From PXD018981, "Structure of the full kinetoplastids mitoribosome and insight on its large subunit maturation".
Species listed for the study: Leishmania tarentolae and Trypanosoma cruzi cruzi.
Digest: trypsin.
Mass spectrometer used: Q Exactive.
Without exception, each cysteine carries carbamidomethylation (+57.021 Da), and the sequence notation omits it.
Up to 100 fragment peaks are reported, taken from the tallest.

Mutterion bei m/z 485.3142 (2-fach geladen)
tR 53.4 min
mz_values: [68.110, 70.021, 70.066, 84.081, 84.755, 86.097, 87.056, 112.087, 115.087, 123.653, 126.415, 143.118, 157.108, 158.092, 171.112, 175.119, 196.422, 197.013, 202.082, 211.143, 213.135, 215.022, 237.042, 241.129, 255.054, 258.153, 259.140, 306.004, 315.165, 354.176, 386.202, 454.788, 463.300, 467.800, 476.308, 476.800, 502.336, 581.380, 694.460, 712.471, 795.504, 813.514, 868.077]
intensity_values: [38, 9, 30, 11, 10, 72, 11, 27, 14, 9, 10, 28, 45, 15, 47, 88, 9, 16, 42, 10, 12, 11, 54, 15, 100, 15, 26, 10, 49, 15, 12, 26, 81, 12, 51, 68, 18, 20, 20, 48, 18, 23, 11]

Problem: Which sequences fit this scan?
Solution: RTPLIITR
Estimated confidence: 0.99

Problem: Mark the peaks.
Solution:
immonium P 70.066
immonium L/I 86.097
immonium R-NH3 112.087
y1-H2O 157.108
y1-NH3 158.092
y1 175.119
internal-PL 211.143
b2-NH3 241.129
b2 258.153
y2-NH3 259.140
precursor-H2O 2+ 476.308
precursor-NH3 2+ 476.800
y4 502.336
b5 581.380
b6 694.460
y6 712.471
b7 795.504
y7 813.514